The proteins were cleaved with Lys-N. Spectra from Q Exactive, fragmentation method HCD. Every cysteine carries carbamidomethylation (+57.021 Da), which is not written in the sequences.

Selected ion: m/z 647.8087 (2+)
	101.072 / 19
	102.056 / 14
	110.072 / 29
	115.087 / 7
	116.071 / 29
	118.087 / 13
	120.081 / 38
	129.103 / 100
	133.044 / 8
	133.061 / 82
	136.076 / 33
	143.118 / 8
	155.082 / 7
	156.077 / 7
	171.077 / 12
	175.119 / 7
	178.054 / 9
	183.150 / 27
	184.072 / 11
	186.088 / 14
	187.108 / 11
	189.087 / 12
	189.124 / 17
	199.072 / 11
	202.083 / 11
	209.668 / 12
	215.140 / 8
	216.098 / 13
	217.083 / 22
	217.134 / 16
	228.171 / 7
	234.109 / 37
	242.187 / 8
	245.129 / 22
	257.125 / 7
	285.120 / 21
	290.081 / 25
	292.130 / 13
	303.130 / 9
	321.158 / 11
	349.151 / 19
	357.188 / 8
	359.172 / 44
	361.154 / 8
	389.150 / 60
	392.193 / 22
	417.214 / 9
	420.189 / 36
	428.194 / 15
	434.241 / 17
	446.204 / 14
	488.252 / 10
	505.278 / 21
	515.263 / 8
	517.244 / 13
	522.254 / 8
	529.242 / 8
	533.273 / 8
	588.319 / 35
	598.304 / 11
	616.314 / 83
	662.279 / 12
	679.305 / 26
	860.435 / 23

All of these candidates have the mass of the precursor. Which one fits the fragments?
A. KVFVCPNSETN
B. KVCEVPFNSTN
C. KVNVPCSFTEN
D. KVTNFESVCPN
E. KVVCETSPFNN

(B)
Looking at matched b and y ions, we get 3 for A, 8 for B, 2 for C, 2 for D and 4 for E.

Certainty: 0.99
Labelled peaks: b5 = 616.314; y1 = 133.061; internal VCE = 389.150; internal PFN = 359.172; F immonium = 120.081; y2 = 234.109; a5 = 588.319; y6 = 679.305; b7 = 860.435; y2-NH3 = 217.083; internal FNS = 349.151; internal PFNS = 446.204; E immonium = 102.056; y2-H2O = 216.098; b4 = 517.244; y6-NH3 = 662.279; b5-H2O = 598.304; y3-H2O = 303.130; b6²⁺ = 357.188; b9-H2O²⁺ = 522.254; C(cam) immonium = 133.044; b2 = 228.171